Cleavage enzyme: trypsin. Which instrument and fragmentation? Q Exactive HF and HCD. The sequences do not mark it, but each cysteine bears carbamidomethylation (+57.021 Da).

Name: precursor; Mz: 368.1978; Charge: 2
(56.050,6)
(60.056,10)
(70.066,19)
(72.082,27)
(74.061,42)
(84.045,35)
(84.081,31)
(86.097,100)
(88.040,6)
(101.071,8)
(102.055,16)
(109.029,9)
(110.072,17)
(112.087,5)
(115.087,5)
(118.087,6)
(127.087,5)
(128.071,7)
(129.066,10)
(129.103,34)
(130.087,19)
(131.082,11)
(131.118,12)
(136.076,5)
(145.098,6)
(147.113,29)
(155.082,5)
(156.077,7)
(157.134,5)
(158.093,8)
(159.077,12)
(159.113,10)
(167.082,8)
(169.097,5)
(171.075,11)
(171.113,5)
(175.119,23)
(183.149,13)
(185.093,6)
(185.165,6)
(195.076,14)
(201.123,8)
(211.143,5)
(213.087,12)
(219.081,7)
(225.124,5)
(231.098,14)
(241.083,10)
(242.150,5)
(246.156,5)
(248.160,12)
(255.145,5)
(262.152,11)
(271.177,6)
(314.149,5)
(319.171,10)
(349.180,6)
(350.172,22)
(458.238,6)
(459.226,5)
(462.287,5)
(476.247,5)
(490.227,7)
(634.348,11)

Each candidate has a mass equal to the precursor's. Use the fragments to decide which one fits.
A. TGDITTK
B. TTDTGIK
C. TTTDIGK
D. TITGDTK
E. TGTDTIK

A
A count of matched b and y ions gives 5 for A, 2 for B, 2 for C, 3 for D and 3 for E.

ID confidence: 95%
Fragment ions: {"86.097": "imm. L/I", "74.061": "a1", "129.103": "y1-18", "84.081": "imm. K-17", "147.113": "y1", "130.087": "y1-17", "248.160": "y2", "159.077": "b2", "634.348": "y6", "131.082": "a2", "88.040": "imm. D", "462.287": "y4"}